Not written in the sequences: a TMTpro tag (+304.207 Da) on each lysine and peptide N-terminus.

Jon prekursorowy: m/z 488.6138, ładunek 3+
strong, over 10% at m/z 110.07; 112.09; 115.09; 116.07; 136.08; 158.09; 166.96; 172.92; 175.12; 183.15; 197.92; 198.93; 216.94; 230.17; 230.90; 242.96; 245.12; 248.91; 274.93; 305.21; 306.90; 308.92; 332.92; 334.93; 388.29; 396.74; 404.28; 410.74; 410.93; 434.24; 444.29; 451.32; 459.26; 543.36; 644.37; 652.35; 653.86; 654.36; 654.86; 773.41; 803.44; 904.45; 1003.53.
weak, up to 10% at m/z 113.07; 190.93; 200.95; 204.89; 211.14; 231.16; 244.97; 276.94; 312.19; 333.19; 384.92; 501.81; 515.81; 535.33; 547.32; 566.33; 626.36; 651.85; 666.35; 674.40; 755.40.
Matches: {"RVMEPLTASR": 0.99}
Mods: only the fixed ones
Theoretical neutral mass: 1462.8251 Da
Precursor error: -3.8 ppm
Bond coverage: 8 of 9
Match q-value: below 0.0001
From protein: Suppressor of SWI4 1 homolog (PPAN, Q9NQ55)
Organism: Homo sapiens
Residues whose order the peaks leave open: A8-S9
Fragment matches: Imm-R-NH3 = 112.09 | y1-NH3 = 158.09 | y1 = 175.12 | b1 2+ = 231.16 | y2-NH3 = 245.12 | cleaved tag = 305.21 | int PLT = 312.19 | y3 = 333.19 | b4 2+ = 410.74 | y4 = 434.24 | b5 2+ = 459.26 | b6 2+ = 515.81 | b2-NH3 = 543.36 | y5 = 547.32 | b7 2+ = 566.33 | y6-H2O = 626.36 | y6 = 644.37 | b3-NH3 = 674.40 | y7-H2O = 755.40 | y7 = 773.41 | b4-NH3 = 803.44 | y8 = 904.45 | y9 = 1003.53

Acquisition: Material from Homo sapiens was analysed. Sample conditions: strain: LNCaP; material: nuclear lysate. Peptides were generated by digestion with trypsin. Mass spectrometer: Orbitrap Exploris 480. Fragmentation method: HCD.